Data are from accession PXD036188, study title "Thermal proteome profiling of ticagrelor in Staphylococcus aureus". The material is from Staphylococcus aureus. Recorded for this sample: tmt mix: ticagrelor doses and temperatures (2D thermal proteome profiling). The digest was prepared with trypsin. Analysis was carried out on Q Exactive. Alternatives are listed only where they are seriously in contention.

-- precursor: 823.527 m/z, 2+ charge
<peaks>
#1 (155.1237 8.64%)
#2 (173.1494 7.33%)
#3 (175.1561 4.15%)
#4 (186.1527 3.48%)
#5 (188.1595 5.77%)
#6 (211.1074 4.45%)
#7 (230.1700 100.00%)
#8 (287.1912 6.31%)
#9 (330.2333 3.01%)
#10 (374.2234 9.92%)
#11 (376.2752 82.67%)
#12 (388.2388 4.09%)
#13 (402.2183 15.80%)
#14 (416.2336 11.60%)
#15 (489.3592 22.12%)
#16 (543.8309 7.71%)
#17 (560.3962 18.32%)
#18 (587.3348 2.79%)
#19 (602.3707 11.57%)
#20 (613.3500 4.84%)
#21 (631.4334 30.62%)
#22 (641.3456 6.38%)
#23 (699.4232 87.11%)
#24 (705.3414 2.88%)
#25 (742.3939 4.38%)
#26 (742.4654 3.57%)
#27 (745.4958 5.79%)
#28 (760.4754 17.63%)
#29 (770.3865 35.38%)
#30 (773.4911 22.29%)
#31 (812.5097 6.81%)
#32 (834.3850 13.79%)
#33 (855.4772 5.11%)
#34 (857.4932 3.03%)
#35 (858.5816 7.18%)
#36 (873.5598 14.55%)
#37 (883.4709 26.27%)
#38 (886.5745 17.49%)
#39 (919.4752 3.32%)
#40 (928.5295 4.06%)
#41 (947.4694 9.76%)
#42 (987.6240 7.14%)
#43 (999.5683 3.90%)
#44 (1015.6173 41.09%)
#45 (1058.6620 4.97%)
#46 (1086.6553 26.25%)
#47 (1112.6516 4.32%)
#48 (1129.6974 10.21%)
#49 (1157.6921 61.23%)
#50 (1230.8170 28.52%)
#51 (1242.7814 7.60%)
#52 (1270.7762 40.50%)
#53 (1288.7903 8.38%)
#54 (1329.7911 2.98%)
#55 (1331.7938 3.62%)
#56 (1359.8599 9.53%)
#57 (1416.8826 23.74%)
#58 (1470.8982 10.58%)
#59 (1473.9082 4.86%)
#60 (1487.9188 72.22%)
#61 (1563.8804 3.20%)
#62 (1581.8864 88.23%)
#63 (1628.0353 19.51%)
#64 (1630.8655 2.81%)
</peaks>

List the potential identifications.
(+229.16)-GEK(+229.16)LEAAIK(+229.16) (confident)

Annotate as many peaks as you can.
{"y1": 376.2752, "y2": 489.3592, "y3": 560.3962, "y4": 631.4334, "y5": 760.4754, "y6": 873.5598, "y7": 1230.8170, "y8": 1359.8599, "b1": 287.1912, "b2": 416.2336, "b3": 773.4911, "b4": 886.5745, "b5": 1015.6173, "b6": 1086.6553, "b6^2": 543.8309, "b7": 1157.6921, "b8": 1270.7762, "y5-H2O": 742.4654, "a2": 388.2388, "a3": 745.4958, "a4": 858.5816, "a5": 987.6240, "a6": 1058.6620, "a7": 1129.6974, "a8": 1242.7814, "intact tag": 230.1700}